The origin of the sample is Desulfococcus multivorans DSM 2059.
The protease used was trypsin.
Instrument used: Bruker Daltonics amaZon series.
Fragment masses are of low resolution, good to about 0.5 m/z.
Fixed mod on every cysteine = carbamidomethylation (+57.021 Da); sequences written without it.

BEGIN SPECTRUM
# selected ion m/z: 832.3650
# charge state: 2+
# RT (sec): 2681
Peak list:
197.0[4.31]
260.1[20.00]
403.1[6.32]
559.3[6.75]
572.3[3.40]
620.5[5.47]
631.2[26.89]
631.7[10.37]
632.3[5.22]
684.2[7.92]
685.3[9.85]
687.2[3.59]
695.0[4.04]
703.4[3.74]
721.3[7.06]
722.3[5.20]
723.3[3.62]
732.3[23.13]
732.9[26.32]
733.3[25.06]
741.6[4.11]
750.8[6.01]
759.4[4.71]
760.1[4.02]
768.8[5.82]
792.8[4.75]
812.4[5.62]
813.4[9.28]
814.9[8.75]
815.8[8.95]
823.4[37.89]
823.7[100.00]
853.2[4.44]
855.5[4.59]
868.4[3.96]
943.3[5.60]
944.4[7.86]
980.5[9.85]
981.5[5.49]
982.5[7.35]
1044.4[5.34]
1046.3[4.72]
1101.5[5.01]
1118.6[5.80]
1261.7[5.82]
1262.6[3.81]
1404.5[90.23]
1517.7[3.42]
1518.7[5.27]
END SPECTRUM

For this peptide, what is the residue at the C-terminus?
Lysine, written K.

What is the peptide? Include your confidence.
AESDSGHGAMTGGMDLK
Confidence: 99%

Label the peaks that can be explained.
823.7 parent-H2O(2+), 1404.5 b15, 631.2 y13(2+), 732.3 y15(2+), 260.1 y2 or a3, 980.5 y10, 684.2 b7, 721.3 y7, 559.3 y11(2+), 403.1 b4, 1261.7 y13, 812.4 b9, 943.3 b10, 981.5 y10 13C, 620.5 y6, 1044.4 b11, 1101.5 b12, 1262.6 y13 13C, 703.4 y7-H2O, 1517.7 b16

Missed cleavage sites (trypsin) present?
Missed sites: 0.

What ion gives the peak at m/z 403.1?
What appears at m/z 403.1 is b4, namely the first 4 residues (AESD), charge 1+.

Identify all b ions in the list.
b4, b7, b9, b10, b11, b12, b15 and b16.

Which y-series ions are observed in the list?
y6, y7, y10, y11, y13 and y15.